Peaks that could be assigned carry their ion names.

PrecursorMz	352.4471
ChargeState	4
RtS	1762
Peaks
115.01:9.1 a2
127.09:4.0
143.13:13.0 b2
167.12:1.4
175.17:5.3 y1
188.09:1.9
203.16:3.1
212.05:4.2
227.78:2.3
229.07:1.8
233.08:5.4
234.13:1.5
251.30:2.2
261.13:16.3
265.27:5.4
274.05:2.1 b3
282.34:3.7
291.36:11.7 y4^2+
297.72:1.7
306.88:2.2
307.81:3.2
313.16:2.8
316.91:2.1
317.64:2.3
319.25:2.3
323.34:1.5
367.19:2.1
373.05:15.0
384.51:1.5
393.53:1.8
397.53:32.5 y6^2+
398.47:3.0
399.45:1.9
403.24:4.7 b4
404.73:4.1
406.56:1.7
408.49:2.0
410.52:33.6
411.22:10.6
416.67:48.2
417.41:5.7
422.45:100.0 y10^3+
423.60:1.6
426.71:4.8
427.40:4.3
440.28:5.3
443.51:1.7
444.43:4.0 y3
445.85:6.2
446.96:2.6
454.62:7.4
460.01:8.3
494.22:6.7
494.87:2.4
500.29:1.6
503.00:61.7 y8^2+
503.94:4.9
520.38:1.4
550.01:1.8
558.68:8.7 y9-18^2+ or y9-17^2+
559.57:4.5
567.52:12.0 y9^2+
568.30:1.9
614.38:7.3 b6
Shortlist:
#1 AAMEPNVIHIRR: confident
Modifications: none
Theoretical neutral mass: 1405.7612 Da
Mass error: -1.4 ppm
Bond coverage: 7 of 11
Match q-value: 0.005

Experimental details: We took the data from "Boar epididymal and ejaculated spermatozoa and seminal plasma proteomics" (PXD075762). Source organism: Sus scrofa domesticus. The sample: strain: Pietrain; material: ejaculated spermatozoa; health: mature fertile; fraction: gel band 3; extract: SDS extraction, SDS-PAGE in-gel tryptic digest. enzyme=trypsin. Precursors were fragmented using CID; instrument: LTQ Orbitrap Velos. Fragment m/z values are accurate only to about 0.5.